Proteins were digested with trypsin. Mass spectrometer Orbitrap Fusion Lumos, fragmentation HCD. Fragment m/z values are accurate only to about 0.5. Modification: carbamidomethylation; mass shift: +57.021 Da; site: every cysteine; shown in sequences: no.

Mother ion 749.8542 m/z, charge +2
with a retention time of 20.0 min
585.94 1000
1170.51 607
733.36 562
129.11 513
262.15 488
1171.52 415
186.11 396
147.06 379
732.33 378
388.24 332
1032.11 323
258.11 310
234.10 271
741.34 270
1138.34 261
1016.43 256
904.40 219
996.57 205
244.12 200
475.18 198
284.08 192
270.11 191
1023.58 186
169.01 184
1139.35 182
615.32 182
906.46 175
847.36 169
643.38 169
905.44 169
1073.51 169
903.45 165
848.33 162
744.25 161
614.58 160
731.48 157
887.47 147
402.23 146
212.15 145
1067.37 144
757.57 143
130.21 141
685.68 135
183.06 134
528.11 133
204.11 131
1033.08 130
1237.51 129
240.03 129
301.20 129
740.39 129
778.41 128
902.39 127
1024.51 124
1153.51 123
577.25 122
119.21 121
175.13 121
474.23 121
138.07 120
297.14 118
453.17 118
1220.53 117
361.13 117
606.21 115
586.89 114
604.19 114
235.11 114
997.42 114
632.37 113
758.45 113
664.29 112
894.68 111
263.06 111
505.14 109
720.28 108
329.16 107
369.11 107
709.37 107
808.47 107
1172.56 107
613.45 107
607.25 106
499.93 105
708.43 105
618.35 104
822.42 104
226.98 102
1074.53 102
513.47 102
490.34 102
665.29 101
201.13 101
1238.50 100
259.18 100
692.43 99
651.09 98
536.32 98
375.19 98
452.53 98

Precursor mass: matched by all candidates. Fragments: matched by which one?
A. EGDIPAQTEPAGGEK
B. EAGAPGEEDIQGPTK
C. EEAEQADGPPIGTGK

Answer: B (EAGAPGEEDIQGPTK). Matches (b and y ions) = 2 for A, 14 for B and 7 for C.

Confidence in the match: confident, 98%
Peaks accounted for: [(585.94, "y11²⁺"), (1170.51, "y11"), (129.11, "y1-H2O"), (1171.52, "y11 iso1"), (147.06, "y1"), (258.11, "b3"), (1016.43, "y9"), (643.38, "y6"), (1073.51, "y10"), (887.47, "y8"), (402.23, "y4"), (183.06, "b2-H2O"), (240.03, "b3-H2O"), (301.20, "a4"), (740.39, "y7-H2O"), (1153.51, "y11-NH3"), (329.16, "b4"), (1074.53, "y10 iso1"), (201.13, "b2")]